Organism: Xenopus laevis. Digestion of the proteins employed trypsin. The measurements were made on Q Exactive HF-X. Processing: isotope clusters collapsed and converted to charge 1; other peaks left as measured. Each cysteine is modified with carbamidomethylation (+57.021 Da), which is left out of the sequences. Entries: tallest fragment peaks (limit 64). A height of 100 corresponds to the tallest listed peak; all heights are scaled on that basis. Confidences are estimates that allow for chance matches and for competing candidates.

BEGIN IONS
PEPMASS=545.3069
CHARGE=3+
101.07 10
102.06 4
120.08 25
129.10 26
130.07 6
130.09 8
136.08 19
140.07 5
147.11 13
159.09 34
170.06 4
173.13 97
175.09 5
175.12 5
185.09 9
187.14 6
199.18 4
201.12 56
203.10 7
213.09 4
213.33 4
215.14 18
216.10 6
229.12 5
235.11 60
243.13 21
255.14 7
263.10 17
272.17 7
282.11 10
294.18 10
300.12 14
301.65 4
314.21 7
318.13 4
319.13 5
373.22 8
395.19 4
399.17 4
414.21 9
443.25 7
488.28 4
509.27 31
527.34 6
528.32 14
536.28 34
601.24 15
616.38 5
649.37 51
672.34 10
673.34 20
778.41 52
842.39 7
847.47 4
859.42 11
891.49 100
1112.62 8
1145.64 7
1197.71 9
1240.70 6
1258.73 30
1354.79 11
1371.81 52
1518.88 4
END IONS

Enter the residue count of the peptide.
The peptide is 13 residues long.

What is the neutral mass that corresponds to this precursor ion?
Take the m/z, subtract 1.00728, multiply what remains by 3, and you get 1632.899 Da.

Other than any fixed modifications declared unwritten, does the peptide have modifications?
No.

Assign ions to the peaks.
147.11 y1 +K; 488.28 y4 +NNL; 616.38 y5 +K; 1145.64 y9; 1258.73 y10 +I; 1371.81 y11 +L; 1518.88 y12 +F; 263.10 b2 +DF; 129.10 y1-H2O; 130.09 y1-NH3; 1240.70 y10-H2O; 1354.79 y11-NH3; 235.11 a2; 102.06 Imm-E; 120.08 Imm-F

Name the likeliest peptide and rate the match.
DFLIREPFKNNLK, 0.99

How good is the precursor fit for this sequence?
The m/z calculates to 545.3069, so the error is +0.1 ppm.

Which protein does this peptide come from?
Heparin cofactor II (serpind1.L, O73839), residues 215 to 227; the same sequence is also encoded elsewhere (other genes: 1).

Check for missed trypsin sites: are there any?
2 found, after R5 and K9.